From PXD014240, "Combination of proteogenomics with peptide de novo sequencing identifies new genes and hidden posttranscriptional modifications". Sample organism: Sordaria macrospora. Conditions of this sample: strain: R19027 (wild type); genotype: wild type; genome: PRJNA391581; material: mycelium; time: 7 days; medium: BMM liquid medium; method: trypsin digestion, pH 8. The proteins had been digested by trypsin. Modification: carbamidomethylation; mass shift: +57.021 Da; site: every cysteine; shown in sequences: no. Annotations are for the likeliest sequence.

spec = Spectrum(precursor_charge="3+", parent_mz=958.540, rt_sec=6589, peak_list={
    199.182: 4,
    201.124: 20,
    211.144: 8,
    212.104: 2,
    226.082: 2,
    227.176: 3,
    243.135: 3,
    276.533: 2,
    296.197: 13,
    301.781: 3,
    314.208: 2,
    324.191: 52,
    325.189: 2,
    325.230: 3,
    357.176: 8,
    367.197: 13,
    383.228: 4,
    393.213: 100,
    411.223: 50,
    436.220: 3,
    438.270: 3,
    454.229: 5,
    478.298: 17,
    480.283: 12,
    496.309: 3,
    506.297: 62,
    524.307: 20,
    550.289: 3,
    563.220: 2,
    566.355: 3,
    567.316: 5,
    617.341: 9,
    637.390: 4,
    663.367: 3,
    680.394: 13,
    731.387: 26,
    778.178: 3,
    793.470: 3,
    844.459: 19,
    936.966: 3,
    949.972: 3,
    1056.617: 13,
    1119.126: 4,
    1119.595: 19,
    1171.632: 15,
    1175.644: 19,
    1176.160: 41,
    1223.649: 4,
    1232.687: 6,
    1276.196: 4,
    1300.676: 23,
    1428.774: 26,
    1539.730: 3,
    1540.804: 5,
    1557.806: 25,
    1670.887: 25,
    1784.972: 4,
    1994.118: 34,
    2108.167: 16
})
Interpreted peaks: 393.213 = b4-H2O, 506.297 = b5-H2O, 324.191 = b3, 411.223 = b4, 1994.118 = y17, 731.387 = y6, 1428.774 = y12, 1557.806 = y13, 1670.887 = y14, 1300.676 = y11, 201.124 = internal LS, 524.307 = b5, 844.459 = y7, 1175.644 = y20++, 2108.167 = y18, 1171.632 = y10, 367.197 = y3, 1056.617 = y9, 296.197 = a3, 480.283 = y4, 617.341 = y5, 211.144 = internal PL, 357.176 = internal LEN, 454.229 = internal LENP, 1540.804 = y13-NH3, 637.390 = b6, 1119.126 = y19++, 199.182 = internal IL-CO, 383.228 = a4, 438.270 = internal NPLL, 243.135 = internal LE, 566.355 = internal PLLLE, 227.176 = internal IL, 496.309 = a5, 212.104 = internal NP, 314.208 = internal LSI
Rank 1: [Gln->pyro-Glu]-QVLSILENPLLLEKEDVLINHLGYK
Match confidence: 0.99
Calculated mass: 2872.5950 Da
Bonds covered: 17 of 24
Source protein: Glutamate pyruvate transaminase (SMACR_06144, A0A8S8ZJI5)
Protein positions: 73-97
Observed mass: 2872.598 Da
Stretches of unproven order: Q1-L3, P9-L11, V17-L18, G23-K25